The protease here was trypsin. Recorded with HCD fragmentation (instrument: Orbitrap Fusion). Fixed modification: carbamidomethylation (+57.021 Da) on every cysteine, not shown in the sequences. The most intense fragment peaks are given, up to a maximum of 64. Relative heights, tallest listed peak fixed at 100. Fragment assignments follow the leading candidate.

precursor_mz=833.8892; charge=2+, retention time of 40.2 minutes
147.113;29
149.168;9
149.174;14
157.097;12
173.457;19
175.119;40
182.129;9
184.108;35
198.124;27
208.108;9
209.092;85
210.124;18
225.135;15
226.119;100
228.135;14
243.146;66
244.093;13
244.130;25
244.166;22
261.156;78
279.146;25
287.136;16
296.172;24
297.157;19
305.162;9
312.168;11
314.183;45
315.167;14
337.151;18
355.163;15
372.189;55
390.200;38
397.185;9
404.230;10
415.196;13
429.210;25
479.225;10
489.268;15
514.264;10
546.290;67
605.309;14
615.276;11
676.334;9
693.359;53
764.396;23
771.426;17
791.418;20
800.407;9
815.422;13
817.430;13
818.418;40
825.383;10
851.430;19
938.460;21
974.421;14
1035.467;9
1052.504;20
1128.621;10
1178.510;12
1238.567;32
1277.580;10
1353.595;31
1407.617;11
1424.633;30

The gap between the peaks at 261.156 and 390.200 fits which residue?
The gap amounts to 129.044; the matching residue is glutamate (E) at residue mass 129.043.

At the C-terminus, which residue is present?
It is lysine (K).

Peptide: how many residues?
Number of residues: 16.

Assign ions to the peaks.
147.113 (y1) | 261.156 (y2) | 390.200 (y3) | 489.268 (y4) | 546.290 (y5) | 693.359 (y6) | 764.396 (y7) | 851.430 (y8) | 938.460 (y9) | 1052.504 (y10) | 1238.567 (y12) | 1353.595 (y13) | 1424.633 (y14) | 243.146 (b2) | 314.183 (b3) | 429.210 (b4) | 615.276 (b6) | 974.421 (b10) | 1178.510 (b12) | 1277.580 (b13) | 244.130 (y2-NH3) | 372.189 (y3-H2O) | 676.334 (y6-NH3) | 1407.617 (y14-NH3) | 225.135 (b2-H2O) | 226.119 (b2-NH3) | 296.172 (b3-H2O) | 297.157 (b3-NH3) | 825.383 (parent-NH3^2) | 157.097 (internal GV) | 244.093 (internal EN) | 315.167 (internal KAD)

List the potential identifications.
NKADGENSSAFGVENK
Confidence: 99%
Could also be: nothing close

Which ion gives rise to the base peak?
At m/z 226.119: b2-NH3, corresponding to the first 2 residues (NK), charge 1+ after loss of ammonia.

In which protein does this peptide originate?
Hep/Hag repeat protein (HMPREF0397_1721, D5RET6), residues 226 to 241.